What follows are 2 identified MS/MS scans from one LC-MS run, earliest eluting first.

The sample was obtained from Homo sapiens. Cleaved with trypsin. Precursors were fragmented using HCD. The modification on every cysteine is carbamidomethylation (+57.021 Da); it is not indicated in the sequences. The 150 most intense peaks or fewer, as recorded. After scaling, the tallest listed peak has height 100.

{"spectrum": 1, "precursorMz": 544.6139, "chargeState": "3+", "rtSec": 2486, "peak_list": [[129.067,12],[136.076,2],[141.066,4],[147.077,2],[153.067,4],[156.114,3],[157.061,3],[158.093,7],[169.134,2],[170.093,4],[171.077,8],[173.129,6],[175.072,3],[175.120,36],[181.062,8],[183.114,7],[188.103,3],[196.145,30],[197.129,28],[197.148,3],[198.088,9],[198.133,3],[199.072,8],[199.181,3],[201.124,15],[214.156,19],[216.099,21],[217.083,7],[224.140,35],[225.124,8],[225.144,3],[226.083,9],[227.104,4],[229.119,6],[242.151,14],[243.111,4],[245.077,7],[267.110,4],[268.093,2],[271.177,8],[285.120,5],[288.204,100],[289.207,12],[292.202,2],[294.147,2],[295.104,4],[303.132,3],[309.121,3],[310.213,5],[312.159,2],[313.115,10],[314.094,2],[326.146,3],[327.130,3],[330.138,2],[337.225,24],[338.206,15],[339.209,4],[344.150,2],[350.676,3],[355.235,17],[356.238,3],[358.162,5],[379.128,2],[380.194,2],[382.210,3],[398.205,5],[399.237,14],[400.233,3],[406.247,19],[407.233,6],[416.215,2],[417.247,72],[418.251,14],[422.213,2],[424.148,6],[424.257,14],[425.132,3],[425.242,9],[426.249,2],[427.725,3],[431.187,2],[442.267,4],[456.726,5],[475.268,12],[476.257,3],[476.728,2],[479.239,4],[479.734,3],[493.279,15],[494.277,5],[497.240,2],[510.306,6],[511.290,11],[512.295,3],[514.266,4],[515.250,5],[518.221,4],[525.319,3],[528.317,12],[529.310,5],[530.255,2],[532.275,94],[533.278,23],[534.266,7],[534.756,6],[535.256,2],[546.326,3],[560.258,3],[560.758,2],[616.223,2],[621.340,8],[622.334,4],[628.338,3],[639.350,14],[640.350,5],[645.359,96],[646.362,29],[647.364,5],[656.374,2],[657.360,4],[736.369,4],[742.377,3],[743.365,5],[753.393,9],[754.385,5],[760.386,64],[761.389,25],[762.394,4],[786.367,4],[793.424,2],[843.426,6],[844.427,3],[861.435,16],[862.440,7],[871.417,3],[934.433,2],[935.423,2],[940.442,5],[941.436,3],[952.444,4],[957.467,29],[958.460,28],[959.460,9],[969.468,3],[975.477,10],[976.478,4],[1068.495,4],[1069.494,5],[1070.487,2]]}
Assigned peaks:
y2 288.20
y5 645.36
y4 532.28
y3 417.25
y6 760.39
y1 175.12
b2-H2O 224.14
y5 iso1 646.36
y8-H2O 957.47
y6 iso1 761.39
b3-H2O 337.23
y4 iso1 533.28
internal SQ 216.10
a2 214.16
b3 355.24
y7 861.44
internal LS 201.12
b3-NH3 338.21
b4-H2O 424.26
y3-H2O 399.24
b6-H2O 639.35
b2 242.15
y3 iso1 418.25
y2 iso1 289.21
b5-H2O 511.29
y8 975.48
internal SQ-H2O 198.09
b4-NH3 425.24
b7-H2O 753.39
b2-NH3 225.12
y2-NH3 271.18
internal TD-H2O 199.07
internal TD 217.08
internal DE 245.08
y1-NH3 158.09
y7 iso1 862.44
internal LS-H2O 183.11
internal LS-CO 173.13
y7-H2O 843.43
internal DL 229.12
b6-H2O iso1 640.35
y5 iso2 647.36
y4-NH3 515.25
internal SSQ-H2O 285.12
y6-NH3 743.37
internal LDE 358.16
b4 442.27
y8 iso1 976.48
y6 iso2 762.39
y4-H2O 514.27
y8-H2O(2+) 479.24
b6 657.36
b3-NH3 iso1 339.21
internal QN 243.11
y6-H2O 742.38
b2-H2O iso1 225.14
b3 iso1 356.24
internal SS 175.07
internal SS-H2O 157.06
y5-NH3 628.34
y7-H2O iso1 844.43
internal SQ-CO 188.10
y8-NH3(2+) 479.73
internal SSQ 303.13
b9-H2O 969.47
b5-H2O iso1 512.30
internal LSSQ 416.22
internal SS-CO 147.08
internal SQNT 431.19
internal DLD 344.15
y7-H2O(2+) 422.21
b4-NH3 iso1 426.25
Plausible peptides: {"QLLSSQNTDLDELR": "confident, 99%"}
Calculated mass: 1630.8162 Da
Bonds covered: 11 of 13
Protein: TBC1 domain family member 22B (TBC1D22B, Q9NU19)
Taxon: Homo sapiens

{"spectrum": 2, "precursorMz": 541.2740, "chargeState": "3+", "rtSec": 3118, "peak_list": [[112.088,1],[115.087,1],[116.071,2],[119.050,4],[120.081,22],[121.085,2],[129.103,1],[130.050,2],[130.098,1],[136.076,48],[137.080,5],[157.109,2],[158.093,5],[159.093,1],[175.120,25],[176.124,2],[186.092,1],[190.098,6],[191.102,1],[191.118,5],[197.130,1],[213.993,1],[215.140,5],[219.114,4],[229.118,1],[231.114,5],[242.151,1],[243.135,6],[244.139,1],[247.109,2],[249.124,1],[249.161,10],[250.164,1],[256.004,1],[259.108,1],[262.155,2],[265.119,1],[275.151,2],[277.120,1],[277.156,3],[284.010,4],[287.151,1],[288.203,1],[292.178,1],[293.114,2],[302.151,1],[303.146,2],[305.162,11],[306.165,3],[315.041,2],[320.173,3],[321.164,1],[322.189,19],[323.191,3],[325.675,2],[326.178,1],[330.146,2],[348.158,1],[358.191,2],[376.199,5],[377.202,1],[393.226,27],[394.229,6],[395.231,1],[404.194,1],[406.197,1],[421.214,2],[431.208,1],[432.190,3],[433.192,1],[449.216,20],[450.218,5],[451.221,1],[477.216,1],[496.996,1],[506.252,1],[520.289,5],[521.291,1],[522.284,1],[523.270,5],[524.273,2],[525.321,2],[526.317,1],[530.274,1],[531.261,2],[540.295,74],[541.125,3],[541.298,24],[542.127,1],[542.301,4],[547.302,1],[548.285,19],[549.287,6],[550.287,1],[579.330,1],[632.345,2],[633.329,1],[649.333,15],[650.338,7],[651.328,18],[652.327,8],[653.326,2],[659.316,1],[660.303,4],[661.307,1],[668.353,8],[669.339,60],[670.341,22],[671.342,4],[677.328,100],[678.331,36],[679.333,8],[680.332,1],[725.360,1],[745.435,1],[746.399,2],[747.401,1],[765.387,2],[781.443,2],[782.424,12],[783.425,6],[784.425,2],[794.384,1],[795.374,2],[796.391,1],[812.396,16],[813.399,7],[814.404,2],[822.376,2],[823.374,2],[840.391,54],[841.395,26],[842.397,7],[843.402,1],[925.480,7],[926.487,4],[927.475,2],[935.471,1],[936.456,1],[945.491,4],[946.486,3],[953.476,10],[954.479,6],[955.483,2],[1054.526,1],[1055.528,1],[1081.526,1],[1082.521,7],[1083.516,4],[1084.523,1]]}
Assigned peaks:
b5 677.33
y5 669.34
b6 840.39
Imm-Y 136.08
b5 iso1 678.33
y3 393.23
b6 iso1 841.40
y1 175.12
Imm-F 120.08
y5 iso1 670.34
b3 449.22
y2 322.19
b4 548.29
a6 812.40
a5 649.33
y6 782.42
y2-NH3 305.16
internal YL-CO 249.16
b7 953.48
b5 iso2 679.33
a5 iso1 650.34
a6 iso1 813.40
a7 925.48
b6 iso2 842.40
b8 1082.52
y6 iso1 783.43
b7 iso1 954.48
y3 iso1 394.23
b4 iso1 549.29
internal LQ(deam) 243.14
y1-NH3 158.09
y4-NH3 523.27
internal LQ(deam)-CO 215.14
internal FA-CO 191.12
b3 iso1 450.22
Imm-Y iso1 137.08
a4 520.29
y3-NH3 376.20
y5 iso2 671.34
internal FA 219.11
b5-NH3 660.30
y7 945.49
b8 iso1 1083.52
a7 iso1 926.49
y2 iso1 323.19
b2 320.17
b3-NH3 432.19
y7 iso1 946.49
internal YL 277.16
y2-NH3 iso1 306.17
b6-H2O 822.38
y1-H2O 157.11
a6 iso2 814.40
b7 iso2 955.48
y6 iso2 784.43
y4-NH3 iso1 524.27
b4-NH3 531.26
Imm-F iso1 121.09
b6-H2O iso1 823.37
b2-NH3 303.15
y1 iso1 176.12
internal YE 293.11
b5 iso3 680.33
Imm-R-NH3 112.09
internal YE-CO 265.12
a4 iso1 521.29
b5-H2O 659.32
b6 iso3 843.40
b5-NH3 iso1 661.31
internal YL-CO iso1 250.16
b3-H2O 431.21
b4 iso2 550.29
b8 iso2 1084.52
internal Q(deam)F 277.12
b4-H2O 530.27
y3-NH3 iso1 377.20
internal Q(deam)FA 348.16
y3 iso2 395.23
a8 1054.53
internal Q(deam)F-CO 249.12
b3-NH3 iso1 433.19
b3 iso2 451.22
y4-H2O 522.28
a2 292.18
b7-NH3 936.46
b7-H2O 935.47
a8 iso1 1055.53
internal EV 229.12
internal LQ(deam) iso1 244.14
internal EYL 406.20
Plausible peptides: {"RYEVEYLQ(deam)FAFR": "confident, 99%"}
Calculated mass: 1620.7936 Da
Bonds covered: 10 of 11
Protein: TBC1 domain family member 22B (TBC1D22B, Q9NU19)
Taxon: Homo sapiens